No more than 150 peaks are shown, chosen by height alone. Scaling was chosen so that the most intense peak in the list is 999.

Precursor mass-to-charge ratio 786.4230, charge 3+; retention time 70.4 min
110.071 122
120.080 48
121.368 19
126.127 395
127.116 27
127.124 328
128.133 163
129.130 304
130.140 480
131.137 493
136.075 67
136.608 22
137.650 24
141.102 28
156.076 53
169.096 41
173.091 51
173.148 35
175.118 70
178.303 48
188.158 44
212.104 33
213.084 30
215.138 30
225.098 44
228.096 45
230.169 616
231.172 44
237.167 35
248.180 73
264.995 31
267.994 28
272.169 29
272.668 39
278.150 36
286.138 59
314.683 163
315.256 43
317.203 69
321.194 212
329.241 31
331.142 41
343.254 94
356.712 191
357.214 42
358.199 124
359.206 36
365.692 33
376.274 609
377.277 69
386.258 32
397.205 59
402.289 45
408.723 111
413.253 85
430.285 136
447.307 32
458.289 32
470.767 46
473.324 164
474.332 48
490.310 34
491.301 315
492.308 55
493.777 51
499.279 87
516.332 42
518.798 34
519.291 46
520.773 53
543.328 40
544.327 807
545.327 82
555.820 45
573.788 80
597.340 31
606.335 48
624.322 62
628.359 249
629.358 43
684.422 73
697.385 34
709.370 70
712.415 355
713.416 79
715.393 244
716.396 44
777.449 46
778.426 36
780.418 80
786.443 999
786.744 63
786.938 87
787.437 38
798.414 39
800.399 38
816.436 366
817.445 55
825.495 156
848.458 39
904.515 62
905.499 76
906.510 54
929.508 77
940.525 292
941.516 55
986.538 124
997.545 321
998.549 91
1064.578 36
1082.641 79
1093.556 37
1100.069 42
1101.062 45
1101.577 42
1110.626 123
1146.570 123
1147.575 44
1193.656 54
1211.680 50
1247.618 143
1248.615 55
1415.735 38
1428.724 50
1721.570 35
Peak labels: 376.274 -> y1 +K(tmt), 491.301 -> y2 +D, 628.359 -> y3 +H, 314.683 -> y3²⁺, 715.393 -> y4 +S, 358.199 -> y4²⁺, 816.436 -> y5 +T, 408.723 -> y5²⁺, 986.538 -> y7 +GL, 493.777 -> y7²⁺, 1146.570 -> y8 +C(cam), 573.788 -> y8²⁺, 1247.618 -> y9 +T, 709.370 -> y11²⁺ +GL, 317.203 -> b1 +(tmt)-S, 430.285 -> b2 +L, 544.327 -> b3 +N, 712.415 -> b5 +PA, 825.495 -> b6 +L, 940.525 -> b7 +D, 997.545 -> b8 +G, 1110.626 -> b9 +L, 1211.680 -> b10 +T, 1428.724 -> b12 +C(cam)G, 697.385 -> y4-H2O, 1193.656 -> b10-H2O, 402.289 -> a2, 516.332 -> a3, 684.422 -> a5, 1082.641 -> a9, 780.418 -> precursor-H2O³⁺, 141.102 -> internal-PA-CO, 169.096 -> internal-PA, 212.104 -> internal-NP, 215.138 -> internal-LT, 225.098 -> internal-SH, 286.138 -> internal-LDG, 331.142 -> internal-C(cam)GL, 397.205 -> internal-PALD, 110.071 -> immonium H, 230.169 -> intact tag, 126.127 -> reporter, 127.124 -> reporter, 128.133 -> reporter, 129.130 -> reporter, 130.140 -> reporter, 131.137 -> reporter, 231.172 -> intact tag isotope, 377.277 -> y1 isotope, 492.308 -> y2 isotope, 545.327 -> b3 isotope, 629.358 -> y3 isotope, 713.416 -> b5 isotope, 716.396 -> y4 isotope, 817.445 -> y5 isotope, 998.549 -> b8 isotope, 1147.575 -> y8 isotope, 1248.615 -> y9 isotope
Best match: (tmt)-SLNPALDGLTC(cam)GLTSHDK(tmt)
Certainty: secure
PTMs: a TMT 6/10/11-plex tag on the N-terminus, carbamidomethylation on C11 and a TMT 6/10/11-plex tag on K18
Molecular formula: C95[13C]8H171N25[15N]2O33S
Theoretical neutral mass: 2356.2462 Da
Bond coverage: 16 of 17
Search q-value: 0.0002
Order not shown by the fragments: P4-A5

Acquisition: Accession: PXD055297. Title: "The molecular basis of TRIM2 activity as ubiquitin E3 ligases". The study covers Homo sapiens and Mus musculus. Conditions of this sample: method: TMT isobaric labelling, high pH reversed-phase fractionation, nanoLC-MS/MS DDA; fraction: fraction 3. The proteins underwent trypsin digestion. Fragmentation | HCD.